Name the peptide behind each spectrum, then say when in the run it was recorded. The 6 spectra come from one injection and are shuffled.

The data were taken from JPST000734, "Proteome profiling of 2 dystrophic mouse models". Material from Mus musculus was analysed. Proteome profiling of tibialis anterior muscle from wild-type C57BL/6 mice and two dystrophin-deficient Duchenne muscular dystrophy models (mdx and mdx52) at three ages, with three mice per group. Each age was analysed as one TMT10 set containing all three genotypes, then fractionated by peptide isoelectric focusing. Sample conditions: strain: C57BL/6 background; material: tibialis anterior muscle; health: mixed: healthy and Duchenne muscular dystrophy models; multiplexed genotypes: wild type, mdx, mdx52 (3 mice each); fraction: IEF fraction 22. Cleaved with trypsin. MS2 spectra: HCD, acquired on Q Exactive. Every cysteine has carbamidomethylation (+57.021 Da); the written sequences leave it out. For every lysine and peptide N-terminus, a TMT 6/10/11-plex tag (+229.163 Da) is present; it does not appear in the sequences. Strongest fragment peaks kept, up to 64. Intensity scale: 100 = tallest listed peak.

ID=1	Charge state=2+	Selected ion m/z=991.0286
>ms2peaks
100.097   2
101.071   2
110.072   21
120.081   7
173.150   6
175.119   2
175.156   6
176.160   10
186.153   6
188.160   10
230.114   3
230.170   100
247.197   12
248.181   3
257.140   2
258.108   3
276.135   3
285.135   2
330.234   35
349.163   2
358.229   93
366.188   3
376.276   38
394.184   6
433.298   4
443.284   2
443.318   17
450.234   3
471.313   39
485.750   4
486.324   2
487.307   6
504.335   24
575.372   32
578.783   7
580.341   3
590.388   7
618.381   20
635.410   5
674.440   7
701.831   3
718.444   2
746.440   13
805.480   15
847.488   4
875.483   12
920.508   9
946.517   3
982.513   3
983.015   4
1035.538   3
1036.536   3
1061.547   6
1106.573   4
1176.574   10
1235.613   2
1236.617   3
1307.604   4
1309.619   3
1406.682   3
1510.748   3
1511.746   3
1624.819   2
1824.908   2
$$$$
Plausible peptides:
  QIFQEADDMVAQK - 99%
Fragment matches: imm. Q = 101.07; imm. F = 120.08; int(QE-CO) = 230.11; whole tag = 230.17; int(QE) = 258.11; int(FQ) = 276.14; a1 = 330.23; b1 = 358.23; y1 = 376.28; a2 = 443.32; b2 = 471.31; y2-H2O = 486.32; y2-NH3 = 487.31; y2 = 504.34; y3 = 575.37; a3 = 590.39; b3 = 618.38; y4 = 674.44; a4 = 718.44; b4 = 746.44; y5 = 805.48; a5 = 847.49; b5 = 875.48; y6 = 920.51; b6 = 946.52; prec-NH3++ = 982.51; prec-NH3++ iso1 = 983.02; y7 = 1035.54; y7 iso1 = 1036.54; b7 = 1061.55; y8 = 1106.57; b8 = 1176.57; y9 = 1235.61; y9 iso1 = 1236.62; b9 = 1307.60; b10 = 1406.68; y11 = 1510.75; y11 iso1 = 1511.75
Eluted at 51.3 min

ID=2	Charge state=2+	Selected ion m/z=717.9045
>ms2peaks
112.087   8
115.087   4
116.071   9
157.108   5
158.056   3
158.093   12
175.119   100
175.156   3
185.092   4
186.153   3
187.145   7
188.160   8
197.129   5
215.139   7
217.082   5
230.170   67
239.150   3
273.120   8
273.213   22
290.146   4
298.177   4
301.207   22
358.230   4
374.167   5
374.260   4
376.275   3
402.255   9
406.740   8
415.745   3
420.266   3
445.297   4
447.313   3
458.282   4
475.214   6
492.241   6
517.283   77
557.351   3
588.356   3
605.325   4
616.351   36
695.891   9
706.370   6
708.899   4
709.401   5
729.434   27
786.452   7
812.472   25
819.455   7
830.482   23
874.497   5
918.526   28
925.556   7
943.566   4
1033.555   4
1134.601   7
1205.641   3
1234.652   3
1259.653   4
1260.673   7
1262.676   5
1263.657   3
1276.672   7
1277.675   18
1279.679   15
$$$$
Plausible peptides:
  ATDVLTITTDR - 99%
Fragment matches: imm. R-NH3 = 112.09; y1-H2O = 157.11; y1-NH3 = 158.09; y1 = 175.12; int(LT-CO) = 187.15; int(LT-H2O) = 197.13; int(LT) = 215.14; int(TD) = 217.08; whole tag = 230.17; y2-NH3 = 273.12; a1 = 273.21; y2 = 290.15; b1 = 301.21; y3-NH3 = 374.17; a2 = 374.26; b2 = 402.26; y4-NH3 = 475.21; y4 = 492.24; b3 = 517.28; a4 = 588.36; y5 = 605.33; b4 = 616.35; y6 = 706.37; prec-H2O++ = 708.90; prec-H2O++ iso1 = 709.40; b5 = 729.43; b6-H2O = 812.47; y7 = 819.46; b6 = 830.48; y8 = 918.53; b7-H2O = 925.56; b7 = 943.57; y9 = 1033.56; y10 = 1134.60
Eluted at 44.7 min

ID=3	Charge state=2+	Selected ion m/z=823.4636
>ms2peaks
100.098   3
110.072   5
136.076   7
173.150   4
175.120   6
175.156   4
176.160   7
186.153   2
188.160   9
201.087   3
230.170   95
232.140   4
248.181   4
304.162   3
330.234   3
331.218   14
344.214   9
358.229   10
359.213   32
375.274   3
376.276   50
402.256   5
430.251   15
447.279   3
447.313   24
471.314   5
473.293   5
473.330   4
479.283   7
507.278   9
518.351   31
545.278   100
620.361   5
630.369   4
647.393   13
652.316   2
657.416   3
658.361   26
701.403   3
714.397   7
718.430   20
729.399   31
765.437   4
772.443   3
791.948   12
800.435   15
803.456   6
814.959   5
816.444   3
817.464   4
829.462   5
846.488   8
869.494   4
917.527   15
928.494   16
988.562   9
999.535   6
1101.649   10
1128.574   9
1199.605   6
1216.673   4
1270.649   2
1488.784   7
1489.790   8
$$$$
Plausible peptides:
  EADLAAQAEAAK - 99%
Fragment matches: int(AE) = 201.09; whole tag = 230.17; a1 = 331.22; b1 = 359.21; y1 = 376.28; a2 = 402.26; b2 = 430.25; y2 = 447.31; y3 = 518.35; b3 = 545.28; y4-NH3 = 630.37; y4 = 647.39; b4 = 658.36; y5-NH3 = 701.40; y5 = 718.43; b5 = 729.40; a6 = 772.44; b6 = 800.44; y6-NH3 = 829.46; y6 = 846.49; y7 = 917.53; b7 = 928.49; y8 = 988.56; b8 = 999.54; y9 = 1101.65; b9 = 1128.57; b10 = 1199.61; y10 = 1216.67; b11 = 1270.65
Eluted at 38.6 min

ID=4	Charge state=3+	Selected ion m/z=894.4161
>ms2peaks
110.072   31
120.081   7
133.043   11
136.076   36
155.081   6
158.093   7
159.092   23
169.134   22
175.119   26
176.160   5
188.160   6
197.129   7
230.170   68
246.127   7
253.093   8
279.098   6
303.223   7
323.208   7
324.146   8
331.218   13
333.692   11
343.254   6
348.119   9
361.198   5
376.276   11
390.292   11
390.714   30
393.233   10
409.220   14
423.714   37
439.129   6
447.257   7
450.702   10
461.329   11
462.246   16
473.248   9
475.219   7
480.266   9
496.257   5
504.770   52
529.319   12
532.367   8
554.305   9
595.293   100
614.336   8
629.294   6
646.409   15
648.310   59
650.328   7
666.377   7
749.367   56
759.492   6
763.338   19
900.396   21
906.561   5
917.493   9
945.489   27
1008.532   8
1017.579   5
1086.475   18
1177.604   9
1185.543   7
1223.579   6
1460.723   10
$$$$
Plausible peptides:
  YSDPGPVYDCLVWHDGETWR - 99%
Fragment matches: imm. H = 110.07; imm. C(cam) = 133.04; imm. Y = 136.08; int(PG) = 155.08; y1-NH3 = 158.09; imm. W = 159.09; int(PV-CO) = 169.13; y1 = 175.12; int(PV) = 197.13; whole tag = 230.17; int(HD) = 253.09; int(YD) = 279.10; int(WH) = 324.15; y2 = 361.20; b1 = 393.23; int(YDC) = 439.13; y7++ = 450.70; y3 = 462.25; int(PVYD) = 475.22; b2 = 480.27; b3 = 595.29; int(PGPVYD) = 629.29; y5 = 648.31; b5 = 749.37; y6 = 763.34; y7 = 900.40; a7 = 917.49; b7 = 945.49; y8 = 1086.48; y9 = 1185.54; b9 = 1223.58
Eluted at 52.0 min

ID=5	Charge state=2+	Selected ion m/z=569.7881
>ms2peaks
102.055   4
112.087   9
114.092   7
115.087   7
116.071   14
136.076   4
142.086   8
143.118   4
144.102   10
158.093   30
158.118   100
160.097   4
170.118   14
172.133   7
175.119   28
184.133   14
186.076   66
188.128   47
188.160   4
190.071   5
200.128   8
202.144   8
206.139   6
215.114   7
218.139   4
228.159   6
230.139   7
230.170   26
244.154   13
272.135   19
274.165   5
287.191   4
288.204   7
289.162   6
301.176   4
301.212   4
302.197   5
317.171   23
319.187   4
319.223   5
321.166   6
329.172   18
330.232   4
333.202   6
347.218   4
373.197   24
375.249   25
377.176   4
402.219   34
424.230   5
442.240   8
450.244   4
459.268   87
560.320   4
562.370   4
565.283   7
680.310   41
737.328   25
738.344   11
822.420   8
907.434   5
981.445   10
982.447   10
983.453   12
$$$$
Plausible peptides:
  GDYDGIGGR - 99%
Fragment matches: imm. R-NH3 = 112.09; imm. Y = 136.08; y1-NH3 = 158.09; y1 = 175.12; y2-NH3 = 215.11; y5++ = 230.14; whole tag = 230.17; y3-NH3 = 272.14; b1 = 287.19; y3 = 289.16; b2 = 402.22; y5-NH3 = 442.24; y5 = 459.27; b3 = 565.28; b4 = 680.31; b5 = 737.33; b7 = 907.43
Eluted at 25.4 min

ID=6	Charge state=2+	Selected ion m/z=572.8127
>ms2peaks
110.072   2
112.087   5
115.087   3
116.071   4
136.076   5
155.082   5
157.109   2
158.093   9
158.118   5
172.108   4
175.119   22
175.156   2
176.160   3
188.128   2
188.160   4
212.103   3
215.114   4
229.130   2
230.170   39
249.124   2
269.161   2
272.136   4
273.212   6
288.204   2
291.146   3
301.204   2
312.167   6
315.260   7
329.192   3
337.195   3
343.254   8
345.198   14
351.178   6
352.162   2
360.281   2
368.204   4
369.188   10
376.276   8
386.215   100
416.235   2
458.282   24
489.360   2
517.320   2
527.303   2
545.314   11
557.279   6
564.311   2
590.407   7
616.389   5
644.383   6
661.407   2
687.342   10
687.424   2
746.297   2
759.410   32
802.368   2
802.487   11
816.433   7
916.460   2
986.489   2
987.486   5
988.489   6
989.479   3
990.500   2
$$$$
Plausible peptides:
  LDSVDGPGR - 99%
Fragment matches: imm. R-NH3 = 112.09; int(GP) = 155.08; y1-H2O = 157.11; y1-NH3 = 158.09; y1 = 175.12; int(GPG) = 212.10; y2-NH3 = 215.11; whole tag = 230.17; y3-NH3 = 312.17; a1 = 315.26; y3 = 329.19; b1 = 343.25; y4-H2O = 368.20; y4-NH3 = 369.19; y4 = 386.22; b2 = 458.28; a3 = 517.32; b3-H2O = 527.30; b3 = 545.31; a4 = 616.39; b4 = 644.38; y7 = 687.34; b5 = 759.41; y8 = 802.37; b6 = 816.43
Eluted at 30.1 min